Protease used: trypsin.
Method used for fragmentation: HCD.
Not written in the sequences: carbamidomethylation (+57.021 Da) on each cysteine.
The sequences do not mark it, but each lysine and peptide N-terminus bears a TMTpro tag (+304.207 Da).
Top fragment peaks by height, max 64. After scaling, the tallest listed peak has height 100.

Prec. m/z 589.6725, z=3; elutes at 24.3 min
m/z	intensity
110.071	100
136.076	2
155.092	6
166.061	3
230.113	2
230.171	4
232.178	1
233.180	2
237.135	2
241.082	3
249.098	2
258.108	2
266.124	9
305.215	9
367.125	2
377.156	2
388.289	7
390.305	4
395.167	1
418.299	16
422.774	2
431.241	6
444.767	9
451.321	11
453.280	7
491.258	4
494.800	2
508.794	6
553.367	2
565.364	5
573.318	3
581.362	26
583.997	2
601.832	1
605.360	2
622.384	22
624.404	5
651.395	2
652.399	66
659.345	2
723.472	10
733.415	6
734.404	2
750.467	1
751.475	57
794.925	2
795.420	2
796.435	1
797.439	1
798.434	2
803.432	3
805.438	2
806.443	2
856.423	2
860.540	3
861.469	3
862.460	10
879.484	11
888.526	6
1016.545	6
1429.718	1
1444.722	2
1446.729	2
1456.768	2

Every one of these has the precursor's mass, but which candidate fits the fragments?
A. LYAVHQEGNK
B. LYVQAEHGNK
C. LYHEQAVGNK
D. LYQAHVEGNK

A (LYAVHQEGNK).

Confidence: very strong
Marked peaks: 110.07 is imm(H), 136.08 is imm(Y), 230.11 is internal QE-CO, 237.14 is internal VH, 258.11 is internal QE, 266.12 is internal HQ, 305.22 is whole tag, 377.16 is internal HQE-H2O, 390.31 is a1, 395.17 is internal HQE, 418.30 is b1, 431.24 is y5-H2O^2, 444.77 is b5^2, 451.32 is y1, 508.79 is b6^2, 553.37 is a2, 565.36 is y2, 573.32 is b7^2, 581.36 is b2, 584.00 is p-NH3^3, 601.83 is b8^2, 605.36 is y3-NH3, 622.38 is y3, 624.40 is a3, 652.40 is b3, 723.47 is a4, 733.42 is y4-H2O, 734.40 is y4-NH3, 751.48 is b4, 861.47 is y5-H2O, 862.46 is y5-NH3, 879.48 is y5, 888.53 is b5, 1016.55 is y6